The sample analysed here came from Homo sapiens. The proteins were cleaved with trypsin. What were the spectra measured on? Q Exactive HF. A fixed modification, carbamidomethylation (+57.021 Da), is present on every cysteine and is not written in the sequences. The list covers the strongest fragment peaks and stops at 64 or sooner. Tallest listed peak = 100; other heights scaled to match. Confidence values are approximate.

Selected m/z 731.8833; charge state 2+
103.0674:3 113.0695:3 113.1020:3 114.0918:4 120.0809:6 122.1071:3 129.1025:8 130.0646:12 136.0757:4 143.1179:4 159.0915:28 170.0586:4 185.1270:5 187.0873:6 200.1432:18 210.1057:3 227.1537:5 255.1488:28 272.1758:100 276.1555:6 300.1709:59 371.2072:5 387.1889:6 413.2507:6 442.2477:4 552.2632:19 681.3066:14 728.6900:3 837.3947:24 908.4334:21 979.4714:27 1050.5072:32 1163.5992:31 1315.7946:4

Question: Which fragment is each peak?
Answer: 276.16 y2 +EK, 552.26 y4 +FE, 681.31 y5 +E, 837.39 y7 +GV, 908.43 y8 +A, 979.47 y9 +A, 1050.51 y10 +A, 1163.60 y11 +L, 300.17 b2 +WL, 413.25 b3 +L, 129.10 y1-H2O, 387.19 y3-H2O, 272.18 a2, 185.13 int LA, 120.08 imm(F), 159.09 imm(W)

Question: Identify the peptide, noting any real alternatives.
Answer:
* WLLAAAGVEFEEK	0.99

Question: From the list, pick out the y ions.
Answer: y2, y4, y5, y7, y8, y9, y10 and y11.

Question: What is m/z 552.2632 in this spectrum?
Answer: The identity of the m/z 552.2632 peak is y4: the last 4 residues (FEEK), charge 1+.

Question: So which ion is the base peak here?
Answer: m/z: 272.1758 | Ion: a2 | Description: the first 2 residues (WL), charge 1+, minus CO